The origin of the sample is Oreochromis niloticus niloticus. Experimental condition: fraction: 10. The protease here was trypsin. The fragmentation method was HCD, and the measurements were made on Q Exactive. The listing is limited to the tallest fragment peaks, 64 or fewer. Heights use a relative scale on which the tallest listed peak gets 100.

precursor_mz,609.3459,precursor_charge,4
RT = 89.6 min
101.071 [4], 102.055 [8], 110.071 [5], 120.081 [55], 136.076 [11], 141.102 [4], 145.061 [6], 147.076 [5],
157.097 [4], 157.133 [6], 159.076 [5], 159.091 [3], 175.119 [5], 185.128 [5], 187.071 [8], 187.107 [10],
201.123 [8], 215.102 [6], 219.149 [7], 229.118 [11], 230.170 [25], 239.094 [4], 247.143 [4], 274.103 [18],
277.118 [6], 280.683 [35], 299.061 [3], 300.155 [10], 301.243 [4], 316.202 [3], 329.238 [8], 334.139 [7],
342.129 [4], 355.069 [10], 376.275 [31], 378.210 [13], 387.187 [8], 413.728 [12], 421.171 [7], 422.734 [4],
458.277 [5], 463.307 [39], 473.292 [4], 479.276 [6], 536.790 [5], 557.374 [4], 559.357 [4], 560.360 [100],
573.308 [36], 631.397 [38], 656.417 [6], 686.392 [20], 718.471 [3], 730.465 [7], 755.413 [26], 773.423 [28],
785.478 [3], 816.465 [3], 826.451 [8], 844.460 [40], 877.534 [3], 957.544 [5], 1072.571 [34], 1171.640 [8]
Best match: (+229.16)-VEDLSALDVLSGEFVAPSK(+229.16) 0.90
PTMs: a TMT 6/10/11-plex tag on the N-terminus and a TMT 6/10/11-plex tag on K19
Theoretical neutral mass: 2433.3409 Da
Error: +5.6 ppm
Explained intensity: 85%
Cleavages seen: 15 of 18
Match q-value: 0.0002
Species: Oreochromis niloticus
Measured neutral mass: 2433.354 Da
Order taken from the database: L10-E13
Ions assigned: 102.055 (immonium E) | 120.081 (immonium F) | 145.061 (SG internal) | 157.133 (AL-CO internal) | 159.076 (SA internal) | 185.128 (AL internal) | 187.071 (GE internal) | 187.107 (DV-CO internal) | 201.123 (LS internal) | 215.102 (DV internal) | 219.149 (FV-CO internal) | 229.118 (DL internal) | 230.170 (intact tag) | 247.143 (FV internal) | 274.103 (SGE internal) | 277.118 (EF internal) | 280.683 (y3++) | 300.155 (ALD internal) | 301.243 (a1) | 316.202 (y4++) | 329.238 (b1) | 334.139 (GEF internal) | 376.275 (y1) | 387.187 (DLSA internal) | 421.171 (SGEF internal) | 458.277 (b2) | 463.307 (y2) | 560.360 (y3) | 573.308 (b3) | 631.397 (y4) | 686.392 (b4) | 730.465 (y5) | 755.413 (b5-H2O) | 773.423 (b5) | 816.465 (a6) | 826.451 (b6-H2O) | 844.460 (b6) | 877.534 (y6) | 957.544 (b7) | 1072.571 (b8) | 1171.640 (b9)